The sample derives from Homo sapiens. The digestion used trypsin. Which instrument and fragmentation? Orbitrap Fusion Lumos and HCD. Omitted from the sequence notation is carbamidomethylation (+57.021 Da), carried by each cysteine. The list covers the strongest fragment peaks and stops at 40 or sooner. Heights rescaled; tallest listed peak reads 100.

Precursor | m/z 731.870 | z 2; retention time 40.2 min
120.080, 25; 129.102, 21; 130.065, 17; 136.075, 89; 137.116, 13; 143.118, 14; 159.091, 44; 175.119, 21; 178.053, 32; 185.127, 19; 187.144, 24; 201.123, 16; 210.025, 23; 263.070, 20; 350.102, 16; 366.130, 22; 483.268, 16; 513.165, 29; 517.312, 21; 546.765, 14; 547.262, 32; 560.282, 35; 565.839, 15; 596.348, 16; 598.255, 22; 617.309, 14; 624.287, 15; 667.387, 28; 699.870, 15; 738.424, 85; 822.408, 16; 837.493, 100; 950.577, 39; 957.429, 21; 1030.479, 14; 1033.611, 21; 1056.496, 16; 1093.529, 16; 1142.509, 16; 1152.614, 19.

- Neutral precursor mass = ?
  Neutral mass: 1461.725 Da; formula: (m/z − 1.00728) × 2.

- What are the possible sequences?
  YSDM(+15.99)IVAAIQAEK(+8.01) [very strong]

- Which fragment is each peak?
  imm Y 136.075, y1-H2O 137.116, internal AI 185.127, internal DM(+15.99) 263.070, internal SDM(+15.99) 350.102, b3 366.130, y4 483.268, b4 513.165, y5 596.348, y6 667.387, parent-CH4SO(2+) 699.870, y7 738.424, y8 837.493, y9 950.577, y10-CH4SO 1033.611

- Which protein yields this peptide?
  Histone H1.0 (H1-0, P07305), residues 28 to 40.

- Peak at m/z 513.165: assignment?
  The peak at m/z 513.165 comes from b4, that is, the first 4 residues (YSDM), charge 1+.

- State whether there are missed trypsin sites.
  There are none.

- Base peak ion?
  The ion y8 accounts for m/z 837.493: the last 8 residues (VAAIQAEK), charge 1+.